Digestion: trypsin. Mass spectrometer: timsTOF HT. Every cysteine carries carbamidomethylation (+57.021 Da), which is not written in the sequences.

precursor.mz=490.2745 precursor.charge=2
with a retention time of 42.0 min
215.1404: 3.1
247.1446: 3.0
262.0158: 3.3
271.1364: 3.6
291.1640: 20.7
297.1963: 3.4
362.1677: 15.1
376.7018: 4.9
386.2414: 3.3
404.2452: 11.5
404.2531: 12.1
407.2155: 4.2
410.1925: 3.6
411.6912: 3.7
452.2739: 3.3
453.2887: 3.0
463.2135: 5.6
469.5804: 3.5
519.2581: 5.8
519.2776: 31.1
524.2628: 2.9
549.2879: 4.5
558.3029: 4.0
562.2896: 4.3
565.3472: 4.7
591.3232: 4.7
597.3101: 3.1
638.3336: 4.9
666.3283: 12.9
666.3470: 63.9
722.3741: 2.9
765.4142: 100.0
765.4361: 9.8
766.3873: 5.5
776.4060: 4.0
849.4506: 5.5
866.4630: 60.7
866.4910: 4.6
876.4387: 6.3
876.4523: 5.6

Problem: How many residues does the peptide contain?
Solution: The peptide is 9 residues long.

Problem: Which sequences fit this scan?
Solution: LTVFDISGK, very strong, 99%

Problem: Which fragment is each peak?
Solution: 215.1404 -> b2; 247.1446 -> int VF; 291.1640 -> y3; 386.2414 -> y4-H2O; 404.2531 -> y4; 519.2776 -> y5; 558.3029 -> b5-H2O; 666.3470 -> y6; 765.4142 -> y7; 776.4060 -> b7; 849.4506 -> y8-NH3; 866.4630 -> y8

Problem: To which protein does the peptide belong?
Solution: T9SS C-terminal target domain-containing protein (D1632_00030, A0A3M7LGI3), residues 331 to 339.

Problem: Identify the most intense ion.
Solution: The signal at m/z 765.4142 is annotated y7: the last 7 residues (VFDISGK), charge 1+.